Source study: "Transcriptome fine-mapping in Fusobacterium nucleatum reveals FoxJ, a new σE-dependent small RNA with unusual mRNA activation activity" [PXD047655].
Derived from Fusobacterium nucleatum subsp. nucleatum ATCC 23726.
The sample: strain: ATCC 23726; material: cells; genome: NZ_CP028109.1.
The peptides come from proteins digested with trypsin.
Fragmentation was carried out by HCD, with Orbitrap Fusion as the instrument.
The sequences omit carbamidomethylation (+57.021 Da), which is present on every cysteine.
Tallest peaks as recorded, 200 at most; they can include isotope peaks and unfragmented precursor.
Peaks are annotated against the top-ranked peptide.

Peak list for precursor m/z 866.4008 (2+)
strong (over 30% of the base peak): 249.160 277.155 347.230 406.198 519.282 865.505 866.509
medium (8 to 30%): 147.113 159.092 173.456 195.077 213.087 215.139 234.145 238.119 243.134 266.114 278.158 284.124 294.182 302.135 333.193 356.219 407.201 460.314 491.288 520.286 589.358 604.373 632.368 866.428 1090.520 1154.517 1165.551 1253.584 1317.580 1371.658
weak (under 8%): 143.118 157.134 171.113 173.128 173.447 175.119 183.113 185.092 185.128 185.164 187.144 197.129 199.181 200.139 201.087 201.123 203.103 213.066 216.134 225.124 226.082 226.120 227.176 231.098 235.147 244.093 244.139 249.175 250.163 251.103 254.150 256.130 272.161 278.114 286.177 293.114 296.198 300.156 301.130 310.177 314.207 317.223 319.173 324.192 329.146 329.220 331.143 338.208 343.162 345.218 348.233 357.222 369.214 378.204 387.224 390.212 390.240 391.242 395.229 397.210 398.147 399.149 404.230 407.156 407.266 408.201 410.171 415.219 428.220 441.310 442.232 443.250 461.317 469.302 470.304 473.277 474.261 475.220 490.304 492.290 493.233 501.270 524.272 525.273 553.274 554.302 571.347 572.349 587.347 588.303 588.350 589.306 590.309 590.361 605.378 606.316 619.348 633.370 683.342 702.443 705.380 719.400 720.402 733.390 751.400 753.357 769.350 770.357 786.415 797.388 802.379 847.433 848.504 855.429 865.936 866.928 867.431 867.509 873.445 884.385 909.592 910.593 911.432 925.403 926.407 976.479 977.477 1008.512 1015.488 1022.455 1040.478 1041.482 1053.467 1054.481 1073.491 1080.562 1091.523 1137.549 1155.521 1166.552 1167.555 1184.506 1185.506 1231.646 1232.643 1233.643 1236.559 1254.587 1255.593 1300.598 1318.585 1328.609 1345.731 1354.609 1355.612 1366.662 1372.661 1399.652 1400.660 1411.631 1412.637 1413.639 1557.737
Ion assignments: y1 at 147.113, y2 at 294.182, y3 at 407.266, y4 at 554.302, y5 at 683.342, y6 at 797.388, y7 at 911.432, y8 at 1040.478, y9 at 1154.517, y10 at 1317.580, b2 at 231.098, b3 at 302.135, b4 at 415.219, y2-NH3 at 277.155, y3-NH3 at 390.240, y4-CH4SO at 490.304, y5-CH4SO at 619.348, y6-CH4SO at 733.390, y7-CH4SO at 847.433, y8-CH4SO at 976.479, y8-H2O at 1022.455, y9-CH4SO at 1090.520, y10-CH4SO at 1253.584, y11-CH4SO at 1366.662, b2-H2O at 213.087, b3-H2O at 284.124, b4-H2O at 397.210, a2 at 203.103, a4 at 387.224, internal-TAI at 286.177, internal-YNE at 407.156, y2-NH3 iso1 at 278.158, y3-NH3 iso1 at 391.242, y8-CH4SO iso1 at 977.477, y8 iso1 at 1041.482, y9-CH4SO iso1 at 1091.523, y9 iso1 at 1155.521, y10-CH4SO iso1 at 1254.587, y10-CH4SO iso2 at 1255.593, y10 iso1 at 1318.585
Interpretation: ETAIYNENNEM(ox)LFK
ID confidence: 99%
PTMs: oxidation on M11; Formula: C75H114N18O27S; Theoretical neutral mass: 1730.7822 Da; Mass error: +2.8 ppm; Intensity explained: 23%; Backbone bonds with an ion: 12 of 13; Protein's organism: Fusobacterium nucleatum; Residues the ladder does not order: E1-T2
Looks chimeric with: RAETGTLGSYEYAWK [z=2] - y2 at 333.193, y3 at 404.230, b8 at 786.415, b9 at 873.445, b11 at 1165.551, b12 at 1328.609, b13 at 1399.652